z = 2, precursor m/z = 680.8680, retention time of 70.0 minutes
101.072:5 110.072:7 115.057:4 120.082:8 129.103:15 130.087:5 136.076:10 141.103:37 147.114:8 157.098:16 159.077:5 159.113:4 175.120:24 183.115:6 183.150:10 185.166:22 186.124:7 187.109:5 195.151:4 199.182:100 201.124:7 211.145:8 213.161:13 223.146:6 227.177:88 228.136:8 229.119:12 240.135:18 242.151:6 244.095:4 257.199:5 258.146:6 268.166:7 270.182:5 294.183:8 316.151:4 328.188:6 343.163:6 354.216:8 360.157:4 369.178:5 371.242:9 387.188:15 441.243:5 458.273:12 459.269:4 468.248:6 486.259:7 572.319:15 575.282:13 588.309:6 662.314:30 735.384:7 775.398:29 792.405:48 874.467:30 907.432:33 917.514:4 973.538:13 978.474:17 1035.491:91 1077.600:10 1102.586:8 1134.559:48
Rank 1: LLVGADGYNSPVR
Match confidence: 99%
Modified residues: none
Formula: C60H97N17O19
Mass error: +5.0 ppm
Backbone bonds with an ion: 10 of 12
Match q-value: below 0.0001
Protein match: Ubiquinone biosynthesis monooxygenase COQ6, mitochondrial (COQ6, Q5AHZ4)
Species: Candida albicans
Neutral mass: 1359.721 Da
Stretches of unproven order: P11-V12
Fragment assignments:
175.120  y1
371.242  y3
458.273  y4
572.319  y5
735.384  y6
792.405  y7
907.432  y8
978.474  y9
1035.491  y10
1134.559  y11
227.177  b2
354.216  y3-17
199.182  a2
129.103  internal-VG-28
157.098  internal-VG
185.166  internal-LV-28
213.161  internal-LV
228.136  internal-VGA
244.095  internal-GAD
270.182  internal-LVG
343.163  internal-VGAD
136.076  Imm-Y

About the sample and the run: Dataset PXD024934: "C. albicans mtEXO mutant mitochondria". Species sampled: Candida albicans. Sample details: material: isolated mitochondria; extract: FASP trypsin digest. Digestion protease: trypsin. Fragmentation was carried out by HCD, with LTQ Orbitrap Elite as the instrument.